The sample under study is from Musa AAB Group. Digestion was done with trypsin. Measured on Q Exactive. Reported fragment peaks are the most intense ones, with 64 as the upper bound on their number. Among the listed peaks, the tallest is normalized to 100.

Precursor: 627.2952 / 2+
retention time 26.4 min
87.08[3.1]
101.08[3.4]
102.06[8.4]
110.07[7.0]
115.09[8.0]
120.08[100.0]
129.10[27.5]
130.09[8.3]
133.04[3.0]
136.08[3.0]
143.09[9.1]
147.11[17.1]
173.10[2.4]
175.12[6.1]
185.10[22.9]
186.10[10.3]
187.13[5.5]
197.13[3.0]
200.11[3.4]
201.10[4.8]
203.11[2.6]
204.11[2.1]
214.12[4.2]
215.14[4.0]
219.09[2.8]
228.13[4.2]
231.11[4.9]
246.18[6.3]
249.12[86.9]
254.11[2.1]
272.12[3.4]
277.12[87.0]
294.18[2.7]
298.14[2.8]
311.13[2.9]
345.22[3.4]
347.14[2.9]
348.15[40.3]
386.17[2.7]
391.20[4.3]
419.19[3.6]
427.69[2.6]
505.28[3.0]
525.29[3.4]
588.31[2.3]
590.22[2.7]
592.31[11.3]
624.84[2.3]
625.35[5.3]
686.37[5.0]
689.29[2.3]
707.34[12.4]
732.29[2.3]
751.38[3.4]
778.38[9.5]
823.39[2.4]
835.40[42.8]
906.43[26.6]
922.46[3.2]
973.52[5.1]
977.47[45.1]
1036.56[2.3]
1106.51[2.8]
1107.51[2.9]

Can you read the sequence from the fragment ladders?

The precursor sits at m/z 627.2952 with charge 2+, so the neutral mass is 1252.576 Da.

The y ladder begins at 19.018 (water plus a proton) and is read from the C-terminus:
y1 147.11: +128.09 = K
y2 246.18: +99.07 = V
y4 505.28: +259.10 = possibly C(+57.02) + V, or M + Q
y5 592.31: +87.03 = S
y6 707.34: +115.03 = D
y7 778.38: +71.04 = A
y8 835.40: +57.02 = G
y9 906.43: +71.03 = A
y10 977.47: +71.04 = A
y11 1106.51: +129.04 = E
Last y ion to whole peptide (MH+): 147.07 = F

From a start of one proton (1.007), the b ions read from the N-terminal end:
b2 277.12: +276.11 = possibly E + F
b3 348.15: +71.03 = A
b4 419.19: +71.04 = A

Together the steps give FEAAGADS(259.10 Da)VK, with each open stretch written as its mass.

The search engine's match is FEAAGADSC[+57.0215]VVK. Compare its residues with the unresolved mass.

259.10: C[+57.0215]V, 259.099 by calculation
Calculated mass 1252.576 Da; observed 1252.576 Da.

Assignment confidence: 99%
Peaks accounted for: {"y(1) +K": 147.11, "y(2) +V": 246.18, "y(4) +C[+57.0215]V": 505.28, "y(5) +S": 592.31, "y(6) +D": 707.34, "y(7) +A": 778.38, "y(8) +G": 835.40, "y(9) +A": 906.43, "y(10) +A": 977.47, "y(11) +E": 1106.51, "b(2) +FE": 277.12, "b(3) +A": 348.15, "b(4) +A": 419.19, "a(2)": 249.12, "a(4)": 391.20, "int(EAA-H2O)": 254.11, "int(EAA)": 272.12, "int(SC[+57.0215]V)": 347.14, "imm. E": 102.06, "imm. F": 120.08, "imm. C(cam)": 133.04, "y(11)+i": 1107.51}